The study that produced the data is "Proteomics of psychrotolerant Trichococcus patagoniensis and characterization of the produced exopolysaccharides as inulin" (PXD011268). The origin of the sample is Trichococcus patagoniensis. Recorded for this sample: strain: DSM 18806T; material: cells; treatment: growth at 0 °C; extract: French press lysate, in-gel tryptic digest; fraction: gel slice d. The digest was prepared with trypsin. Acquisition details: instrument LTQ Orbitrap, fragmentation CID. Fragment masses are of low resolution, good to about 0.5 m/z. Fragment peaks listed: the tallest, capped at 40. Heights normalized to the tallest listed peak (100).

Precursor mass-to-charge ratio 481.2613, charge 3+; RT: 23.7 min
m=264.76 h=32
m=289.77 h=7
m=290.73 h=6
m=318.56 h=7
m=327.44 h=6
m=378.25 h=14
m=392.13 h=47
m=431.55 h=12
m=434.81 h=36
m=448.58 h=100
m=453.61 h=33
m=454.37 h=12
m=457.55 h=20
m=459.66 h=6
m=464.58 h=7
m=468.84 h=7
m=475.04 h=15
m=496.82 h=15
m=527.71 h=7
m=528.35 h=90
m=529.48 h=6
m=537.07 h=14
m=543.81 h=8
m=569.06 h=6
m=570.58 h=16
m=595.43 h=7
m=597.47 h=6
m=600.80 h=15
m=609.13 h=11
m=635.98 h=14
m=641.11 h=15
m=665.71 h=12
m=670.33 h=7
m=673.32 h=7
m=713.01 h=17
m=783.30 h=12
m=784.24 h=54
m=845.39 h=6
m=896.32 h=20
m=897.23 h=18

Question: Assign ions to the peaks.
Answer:
528.35 y5
392.13 b7-H2O++
264.76 y5++
600.80 y11++
496.82 y9++
783.30 b7-H2O
597.47 b5
845.39 y8
529.48 y5 isotope

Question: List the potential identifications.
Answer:
- QLAHM[Oxidation]GFIPGVQK 99%

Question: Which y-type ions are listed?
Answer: y5, y8, y9 and y11.

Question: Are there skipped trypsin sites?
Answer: No missed sites.

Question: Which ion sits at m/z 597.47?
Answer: That peak, m/z 597.47, is b5: the first 5 residues (QLAHM), charge 1+.

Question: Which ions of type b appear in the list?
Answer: b5.